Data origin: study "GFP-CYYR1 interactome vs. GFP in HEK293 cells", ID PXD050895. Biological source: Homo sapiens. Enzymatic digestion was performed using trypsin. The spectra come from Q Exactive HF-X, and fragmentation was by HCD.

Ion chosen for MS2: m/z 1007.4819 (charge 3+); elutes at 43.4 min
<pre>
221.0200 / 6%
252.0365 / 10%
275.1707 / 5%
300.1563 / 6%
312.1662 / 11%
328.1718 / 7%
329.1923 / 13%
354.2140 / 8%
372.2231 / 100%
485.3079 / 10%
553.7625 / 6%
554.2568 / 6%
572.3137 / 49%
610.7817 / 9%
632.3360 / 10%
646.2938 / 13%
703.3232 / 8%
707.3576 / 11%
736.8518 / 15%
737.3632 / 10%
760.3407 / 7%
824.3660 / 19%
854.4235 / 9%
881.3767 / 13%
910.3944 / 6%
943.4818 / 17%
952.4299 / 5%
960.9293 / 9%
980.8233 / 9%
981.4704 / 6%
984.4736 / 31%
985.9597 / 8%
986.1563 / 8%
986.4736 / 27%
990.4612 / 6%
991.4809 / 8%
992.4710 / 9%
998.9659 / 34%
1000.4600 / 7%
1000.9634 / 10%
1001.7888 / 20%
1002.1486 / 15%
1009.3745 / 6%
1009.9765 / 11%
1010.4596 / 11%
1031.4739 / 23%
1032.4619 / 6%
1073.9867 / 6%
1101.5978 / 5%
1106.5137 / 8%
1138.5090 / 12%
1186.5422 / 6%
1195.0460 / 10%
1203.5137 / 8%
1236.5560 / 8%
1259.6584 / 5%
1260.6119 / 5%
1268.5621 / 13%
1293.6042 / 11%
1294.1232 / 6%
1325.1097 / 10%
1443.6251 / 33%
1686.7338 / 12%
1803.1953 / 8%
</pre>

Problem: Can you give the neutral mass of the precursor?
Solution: Mass (neutral) 3019.424 Da, computed as (m/z − 1.00728) × 3.

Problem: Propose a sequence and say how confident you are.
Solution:
#1 GRGGPPGQFHDNANGGQNGTVQEIM[Oxidation]IPAGK (99%)

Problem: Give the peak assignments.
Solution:
ion	m/z
y3	275.1707
b4	328.1718
y4-H2O	354.2140
y4	372.2231
y5	485.3079
b11^2+	553.7625
b12^2+	610.7817
y6	632.3360
b13^2+	646.2938
b14^2+	703.3232
b8	707.3576
b16^2+	760.3407
b17^2+	824.3660
b9	854.4235
b18^2+	881.3767
b10	991.4809
b21-H2O^2+	1000.9634
b21^2+	1009.9765
b22^2+	1073.9867
y10	1101.5978
b11	1106.5137
b23^2+	1138.5090
b24-NH3^2+	1186.5422
b24^2+	1195.0460
b12-NH3	1203.5137
y12	1259.6584
b25^2+	1268.5621
b26^2+	1325.1097

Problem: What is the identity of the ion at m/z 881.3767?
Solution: Ion b18^2+ is the peak at m/z 881.3767: the first 18 residues (GRGGPPGQFHDNANGGQN), charge 2+.

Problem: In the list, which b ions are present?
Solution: b4, b8, b9, b10, b11, b12, b13, b14, b16, b17, b18, b21, b22, b23, b24, b25 and b26.

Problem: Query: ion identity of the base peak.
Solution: Ion: y4. m/z: 372.2231. Corresponds to the last 4 residues (PAGK), charge 1+.